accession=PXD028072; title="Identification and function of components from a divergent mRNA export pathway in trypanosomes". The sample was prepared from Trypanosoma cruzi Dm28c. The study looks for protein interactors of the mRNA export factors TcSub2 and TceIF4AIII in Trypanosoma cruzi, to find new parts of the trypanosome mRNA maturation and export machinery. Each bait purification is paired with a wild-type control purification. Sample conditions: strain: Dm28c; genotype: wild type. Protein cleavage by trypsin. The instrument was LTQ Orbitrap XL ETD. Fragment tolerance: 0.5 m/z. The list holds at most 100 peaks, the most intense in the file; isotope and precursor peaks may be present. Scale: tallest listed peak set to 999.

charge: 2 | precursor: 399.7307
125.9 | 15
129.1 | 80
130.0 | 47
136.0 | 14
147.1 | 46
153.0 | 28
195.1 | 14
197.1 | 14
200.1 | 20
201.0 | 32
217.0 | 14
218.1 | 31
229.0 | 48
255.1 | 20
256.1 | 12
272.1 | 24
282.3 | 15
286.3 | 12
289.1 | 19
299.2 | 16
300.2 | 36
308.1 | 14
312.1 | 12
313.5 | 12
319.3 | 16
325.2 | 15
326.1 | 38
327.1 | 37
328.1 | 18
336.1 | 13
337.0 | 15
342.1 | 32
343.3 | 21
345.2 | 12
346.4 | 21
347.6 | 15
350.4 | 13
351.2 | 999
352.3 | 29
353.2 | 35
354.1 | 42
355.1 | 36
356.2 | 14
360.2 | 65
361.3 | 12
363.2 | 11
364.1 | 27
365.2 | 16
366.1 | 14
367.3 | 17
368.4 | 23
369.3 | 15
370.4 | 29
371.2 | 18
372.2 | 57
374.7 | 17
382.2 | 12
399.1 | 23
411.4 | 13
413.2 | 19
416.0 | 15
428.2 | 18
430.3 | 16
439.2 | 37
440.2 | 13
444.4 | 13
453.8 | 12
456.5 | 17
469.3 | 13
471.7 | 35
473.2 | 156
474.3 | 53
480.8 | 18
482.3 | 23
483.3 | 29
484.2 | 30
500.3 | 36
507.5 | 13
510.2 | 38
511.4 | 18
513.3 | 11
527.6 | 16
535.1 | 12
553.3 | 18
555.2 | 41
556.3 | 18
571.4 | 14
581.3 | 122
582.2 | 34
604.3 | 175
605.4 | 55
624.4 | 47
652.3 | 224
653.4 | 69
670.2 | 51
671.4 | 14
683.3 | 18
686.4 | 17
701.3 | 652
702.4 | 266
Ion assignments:
* 147.1 = y1 +K
* 218.1 = y2 +A
* 360.2 = y4 +AA
* 473.2 = y5 +L
* 604.3 = y6 +M
* 701.3 = y7 +P
* 351.2 = y7^2+
* 326.1 = b3 +PPM
* 439.2 = b4 +L
* 510.2 = b5 +A
* 581.3 = b6 +A
* 652.3 = b7 +A
* 129.1 = y1-H2O
* 201.0 = y2-NH3
* 272.1 = y3-NH3
* 482.3 = a5
* 361.3 = y4 13C
* 440.2 = b4 13C
* 474.3 = y5 13C
* 582.2 = b6 13C
* 605.4 = y6 13C
* 653.4 = b7 13C
* 702.4 = y7 13C
Interpretation: PPMLAAAK (high, 99%)
Modifications: none | Molecular formula: C36H63N9O9S | Monoisotopic mass: 797.4469 Da | Precursor mass error: -0.1 ppm | Matched intensity: 66% | Measured neutral mass: 797.447 Da | Order taken from the database: none